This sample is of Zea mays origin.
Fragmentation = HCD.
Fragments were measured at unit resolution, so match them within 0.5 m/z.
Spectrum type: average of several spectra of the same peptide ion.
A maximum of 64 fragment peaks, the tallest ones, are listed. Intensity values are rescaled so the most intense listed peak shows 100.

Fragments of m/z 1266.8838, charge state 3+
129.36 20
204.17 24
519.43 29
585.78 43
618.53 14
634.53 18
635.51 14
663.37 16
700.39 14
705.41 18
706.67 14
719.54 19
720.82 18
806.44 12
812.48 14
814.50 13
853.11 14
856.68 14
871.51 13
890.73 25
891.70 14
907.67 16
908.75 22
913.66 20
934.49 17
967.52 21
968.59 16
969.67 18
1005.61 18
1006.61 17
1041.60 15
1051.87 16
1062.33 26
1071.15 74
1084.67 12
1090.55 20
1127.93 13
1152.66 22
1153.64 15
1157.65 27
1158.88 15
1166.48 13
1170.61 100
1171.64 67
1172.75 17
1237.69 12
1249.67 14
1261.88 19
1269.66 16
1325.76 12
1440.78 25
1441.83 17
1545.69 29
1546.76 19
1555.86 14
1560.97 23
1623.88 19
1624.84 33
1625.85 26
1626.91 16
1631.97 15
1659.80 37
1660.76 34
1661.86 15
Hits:
1) YGFEHATQAC[Carbamidomethyl]C[Carbamidomethyl]GYGGPPLNYDGNVPC[Carbamidomethyl]GHTVSLDGK [confident, 99%]
Theoretical neutral mass: 3797.6297 Da | Matched intensity: 49% | Order taken from the database: Y1-A6, G12-Y13, P16-Y20, G22-N23, P25-C26, S31-D33, G34-K35
Labelled peaks:
y2 204.17
y5 519.43
y11^2+ 585.78
y6 618.53
b11^2+ 663.37
b6 705.41
y7 719.54
b7 806.44
y8 856.68
y9 913.66
b8 934.49
b9 1005.61
y22^2+ 1127.93
y11-H2O 1152.66
y11 1170.61
y11 isotope 1171.64
y24^2+ 1237.69
y12 1269.66
b11 1325.76
y14 1440.78
y14 isotope 1441.83
b13 1545.69
b13 isotope 1546.76
y15 1555.86
b30-H2O^2+ 1631.97
b15 1659.80
b15 isotope 1660.76